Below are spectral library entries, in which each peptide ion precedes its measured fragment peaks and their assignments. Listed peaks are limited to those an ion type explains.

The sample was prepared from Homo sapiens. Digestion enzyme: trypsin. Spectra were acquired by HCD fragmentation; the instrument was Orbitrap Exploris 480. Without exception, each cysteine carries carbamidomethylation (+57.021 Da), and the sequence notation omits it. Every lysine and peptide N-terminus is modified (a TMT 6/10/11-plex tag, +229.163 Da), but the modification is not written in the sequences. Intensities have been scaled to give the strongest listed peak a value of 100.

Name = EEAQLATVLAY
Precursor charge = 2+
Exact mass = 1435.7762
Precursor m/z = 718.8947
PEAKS
mz=136.076 int=6 <immonium Y>
mz=155.081 int=6 <internal AT-H2O>
mz=157.133 int=6 <internal LA-CO>
mz=173.092 int=3 <internal AT>
mz=173.129 int=3 <internal TV-CO>
mz=182.081 int=7 <y_1>
mz=185.128 int=5 <internal LA>
mz=185.164 int=2 <internal VL-CO>
mz=201.123 int=3 <internal TV>
mz=213.159 int=2 <internal VL>
mz=230.170 int=8 <whole tag>
mz=253.118 int=5 <y_2>
mz=268.165 int=14 <internal LAT-H2O>
mz=286.176 int=2 <internal LAT>
mz=314.206 int=1 <internal TVL>
mz=331.218 int=2 <a_1>
mz=359.213 int=3 <b_1>
mz=460.256 int=1 <a_2>
mz=488.255 int=7 <b_2>
mz=541.282 int=1 <b_3-H2O>
mz=559.291 int=19 <b_3>
mz=659.356 int=5 <a_4>
mz=669.334 int=1 <b_4-H2O>
mz=687.350 int=100 <b_4>
mz=772.437 int=4 <a_5>
mz=783.409 int=4 <b_5-NH3>
mz=800.434 int=31 <b_5>
mz=843.481 int=1 <a_6>
mz=871.472 int=24 <b_6>
mz=944.519 int=3 <a_7>
mz=954.508 int=58 <b_7-H2O>
mz=972.520 int=23 <b_7>
mz=1053.580 int=7 <b_8-H2O>
Confidence: confident, 99%

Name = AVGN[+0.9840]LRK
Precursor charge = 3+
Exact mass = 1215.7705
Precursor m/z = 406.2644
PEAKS
mz=230.170 int=36 <whole tag>
mz=258.178 int=3 <y_2-NH3²⁺>
mz=270.193 int=4 <internal LR>
mz=273.213 int=4 <a_1>
mz=301.207 int=12 <b_1>
mz=314.719 int=5 <y_3-NH3²⁺>
mz=323.234 int=100 <y_3²⁺>
mz=372.283 int=2 <a_2>
mz=376.275 int=18 <y_1>
mz=400.275 int=7 <b_2>
mz=421.258 int=2 <b_6²⁺>
mz=457.297 int=9 <b_3>
mz=458.791 int=2 <y_6²⁺>
mz=515.350 int=9 <y_2-NH3>
mz=572.323 int=67 <b_4>
mz=685.404 int=2 <b_5>
mz=800.487 int=2 <y_5-NH3>
Confidence: confident, 99%

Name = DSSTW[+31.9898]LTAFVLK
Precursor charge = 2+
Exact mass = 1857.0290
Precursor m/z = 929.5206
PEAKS
mz=120.081 int=20 <immonium F>
mz=230.170 int=100 <whole tag>
mz=345.195 int=33 <b_1>
mz=376.276 int=83 <y_1>
mz=404.235 int=15 <a_2>
mz=432.228 int=17 <b_2>
mz=489.359 int=45 <y_2>
mz=491.268 int=11 <a_3>
mz=519.262 int=12 <b_3>
mz=588.429 int=23 <y_3>
mz=620.310 int=13 <b_4>
mz=735.496 int=15 <y_4>
mz=806.529 int=14 <y_5>
mz=810.384 int=11 <a_5>
mz=838.377 int=37 <b_5>
mz=907.585 int=15 <y_6>
mz=921.017 int=12 <p-NH3²⁺>
mz=923.463 int=8 <a_6>
mz=951.462 int=20 <b_6>
mz=952.466 int=22 <b_6 M+1>
mz=1034.506 int=7 <b_7-H2O>
mz=1052.512 int=16 <b_7>
mz=1105.540 int=10 <b_8-H2O>
mz=1106.545 int=13 <b_8-H2O M+1>
mz=1123.544 int=20 <b_8>
mz=1270.621 int=17 <b_9>
mz=1369.689 int=8 <b_10>
mz=1482.776 int=6 <b_11>
Confidence: probable, 90%